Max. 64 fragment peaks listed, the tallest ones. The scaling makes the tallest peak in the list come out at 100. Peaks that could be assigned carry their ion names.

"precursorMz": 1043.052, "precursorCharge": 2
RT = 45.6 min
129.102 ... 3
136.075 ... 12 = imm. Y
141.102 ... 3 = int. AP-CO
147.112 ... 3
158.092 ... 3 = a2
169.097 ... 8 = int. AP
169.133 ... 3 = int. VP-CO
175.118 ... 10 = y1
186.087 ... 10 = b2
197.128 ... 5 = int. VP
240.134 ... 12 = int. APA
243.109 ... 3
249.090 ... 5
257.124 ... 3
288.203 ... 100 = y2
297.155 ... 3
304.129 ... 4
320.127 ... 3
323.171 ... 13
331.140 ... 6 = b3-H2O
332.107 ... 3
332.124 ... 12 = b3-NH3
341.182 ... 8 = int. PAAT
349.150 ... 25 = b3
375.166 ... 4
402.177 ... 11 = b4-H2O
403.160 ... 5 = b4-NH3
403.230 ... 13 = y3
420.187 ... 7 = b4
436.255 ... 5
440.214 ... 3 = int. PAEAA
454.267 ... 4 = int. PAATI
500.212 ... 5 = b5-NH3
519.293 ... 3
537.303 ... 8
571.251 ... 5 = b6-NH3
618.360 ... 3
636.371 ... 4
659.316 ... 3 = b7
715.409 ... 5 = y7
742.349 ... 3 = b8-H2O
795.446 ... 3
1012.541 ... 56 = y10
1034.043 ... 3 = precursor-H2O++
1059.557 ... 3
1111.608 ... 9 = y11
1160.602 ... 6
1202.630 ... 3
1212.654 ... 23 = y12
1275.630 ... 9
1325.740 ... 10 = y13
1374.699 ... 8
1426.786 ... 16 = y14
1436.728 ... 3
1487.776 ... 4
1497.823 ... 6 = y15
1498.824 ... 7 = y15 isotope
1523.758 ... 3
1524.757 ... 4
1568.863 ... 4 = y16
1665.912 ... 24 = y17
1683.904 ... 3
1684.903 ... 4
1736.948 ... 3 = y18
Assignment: QGYAPAATITVPAEAAAVDLR
Certainty: almost certain
Molecular formula: C92H149N25O30
Calculated monoisotopic mass: 2084.0902 Da
Explained intensity: 78%
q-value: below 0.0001
From protein: Trypsin (CUC04_01350, A0A2G9IF22)
Organism: Prevotella intermedia

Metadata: In terms of species, the sample is from Prevotella intermedia ATCC 25611 = DSM 20706. The study characterises C-terminal glycosylation and signal cleavage of type IX secretion system cargo proteins in Prevotella intermedia, which carry short or long C-terminal signal domains. Membrane and outer membrane vesicle fractions were partially deglycosylated, separated by SDS-PAGE into gel segments and analysed by LC-MS/MS; culture fluid proteins below 10 kDa were analysed to locate cleavage sites. The sample: strain: ATCC 25611; medium: brain-heart infusion and tryptic soy broth with hemin, vitamin K and cysteine; time: 24 h growth. Cleavage enzyme: trypsin. Note that the instrument was Orbitrap Fusion Lumos.